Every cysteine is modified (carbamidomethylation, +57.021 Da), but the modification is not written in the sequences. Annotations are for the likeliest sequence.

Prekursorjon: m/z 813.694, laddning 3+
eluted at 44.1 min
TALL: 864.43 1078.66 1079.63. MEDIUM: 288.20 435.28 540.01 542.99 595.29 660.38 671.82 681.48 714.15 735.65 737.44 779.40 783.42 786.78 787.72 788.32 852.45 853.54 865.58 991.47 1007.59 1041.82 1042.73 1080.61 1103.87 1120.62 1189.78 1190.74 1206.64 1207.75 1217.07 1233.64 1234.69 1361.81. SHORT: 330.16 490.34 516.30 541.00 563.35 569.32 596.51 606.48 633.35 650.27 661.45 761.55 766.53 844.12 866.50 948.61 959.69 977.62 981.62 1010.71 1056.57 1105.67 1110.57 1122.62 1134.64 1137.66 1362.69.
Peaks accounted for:
y9	1078.66
y9 13C	1079.63
y6	737.44
y3	435.28
y9^2+	540.01
y7	852.45
b10	1120.62
y11^2+	660.38
y17^2+	1041.82
b11	1233.64
y10	1206.64
b12^2+	681.48
y10 13C	1207.75
y7 13C	853.54
y4	563.35
y8	981.62
y19^2+	1134.64
y5-NH3	633.35
Interpretation: NGGETSEM[+15.9949]YLIQPEDSSKPYR with a sodium ion in place of a proton (+21.982 Da) (unlocalised)
Estimated confidence: 0.90
Precursor neutral mass: 2438.060 Da

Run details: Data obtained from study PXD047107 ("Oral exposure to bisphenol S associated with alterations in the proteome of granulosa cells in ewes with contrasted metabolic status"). The sample was sourced from Ovis aries. The sample: strain: Ile-de-France; material: granulosa cells from preovulatory follicles; fraction: gel band 1. Protease used: trypsin. Measurements were performed with LTQ Orbitrap Velos as the instrument. Low-resolution MS/MS; allow 0.5 m/z on fragment masses.